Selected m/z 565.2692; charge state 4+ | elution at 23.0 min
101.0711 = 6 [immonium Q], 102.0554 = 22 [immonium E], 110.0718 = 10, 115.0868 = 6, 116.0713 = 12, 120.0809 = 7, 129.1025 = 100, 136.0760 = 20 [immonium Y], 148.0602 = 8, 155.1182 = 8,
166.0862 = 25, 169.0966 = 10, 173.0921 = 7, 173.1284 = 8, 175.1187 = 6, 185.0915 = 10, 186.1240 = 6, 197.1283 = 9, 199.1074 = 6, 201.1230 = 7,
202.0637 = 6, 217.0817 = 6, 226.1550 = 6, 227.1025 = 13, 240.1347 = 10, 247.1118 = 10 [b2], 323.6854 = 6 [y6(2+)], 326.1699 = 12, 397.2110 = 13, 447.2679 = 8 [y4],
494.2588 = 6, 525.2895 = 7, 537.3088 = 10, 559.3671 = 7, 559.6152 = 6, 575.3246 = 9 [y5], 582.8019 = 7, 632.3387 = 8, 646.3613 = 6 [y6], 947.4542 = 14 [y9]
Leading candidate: VM[Oxidation]VGMGQKDSYVGDEAQSKRG
Probability correct: 85%
Runners-up: another sequence or form (prob. 15%)
Modifications: oxidation on M2 | Formula: C92H152N28O34S2 | Monoisotopic mass: 2257.0467 Da | Precursor mass error: +0.4 ppm | Share of listed intensity explained: 22% | Backbone bonds with an ion: 5 of 20 | Stretches of unproven order: V1-M2, V3-V12, G13-E15, S18-G21

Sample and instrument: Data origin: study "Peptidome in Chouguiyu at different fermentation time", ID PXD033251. Sample from Siniperca chuatsi. Conditions of this sample: material: fermented fish (Chouguiyu); treatment: spontaneous fermentation; time: 8 days fermentation; extract: peptide extract (0.01 M HCl, ethanol deproteinised). No digest: the peptides were measured without adding a protease. Fragmentation by HCD; spectra measured on Q Exactive HF.